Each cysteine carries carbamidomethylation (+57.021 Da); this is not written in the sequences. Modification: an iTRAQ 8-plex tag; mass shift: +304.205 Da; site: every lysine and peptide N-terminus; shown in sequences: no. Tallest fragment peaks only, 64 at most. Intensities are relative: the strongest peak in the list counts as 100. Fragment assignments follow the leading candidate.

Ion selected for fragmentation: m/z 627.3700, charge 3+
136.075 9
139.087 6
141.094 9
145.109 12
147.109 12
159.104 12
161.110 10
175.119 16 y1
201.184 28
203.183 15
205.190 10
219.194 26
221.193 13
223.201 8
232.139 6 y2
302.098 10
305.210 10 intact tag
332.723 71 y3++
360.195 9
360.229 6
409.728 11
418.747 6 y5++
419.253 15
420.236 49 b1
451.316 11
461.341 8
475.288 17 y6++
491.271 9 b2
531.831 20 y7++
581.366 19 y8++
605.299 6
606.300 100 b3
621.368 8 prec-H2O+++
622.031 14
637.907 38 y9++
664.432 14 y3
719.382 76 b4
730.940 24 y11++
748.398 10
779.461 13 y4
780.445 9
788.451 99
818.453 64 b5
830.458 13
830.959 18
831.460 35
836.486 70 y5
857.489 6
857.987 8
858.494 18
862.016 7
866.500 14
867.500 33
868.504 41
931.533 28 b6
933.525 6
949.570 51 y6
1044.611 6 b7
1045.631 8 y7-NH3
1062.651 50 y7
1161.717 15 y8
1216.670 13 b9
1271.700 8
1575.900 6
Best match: DADIVLIGDKGR, secure, 99%
Molecular formula: C68[13C]14H142N22[15N]2O25 | Calculated monoisotopic mass: 1879.0988 Da | Mass error: -5.7 ppm | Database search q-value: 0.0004 | Taxon: Phaeodactylum tricornutum | Order not shown by the fragments: none

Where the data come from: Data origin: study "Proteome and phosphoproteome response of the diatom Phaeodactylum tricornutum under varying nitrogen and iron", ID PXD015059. organism=Phaeodactylum tricornutum. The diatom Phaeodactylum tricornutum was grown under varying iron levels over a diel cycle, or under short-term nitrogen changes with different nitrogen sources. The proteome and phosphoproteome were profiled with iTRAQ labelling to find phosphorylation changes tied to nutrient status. The sample: material: cells. The peptides result from digestion with trypsin. The experiment used LTQ Orbitrap Velos as its mass spectrometer.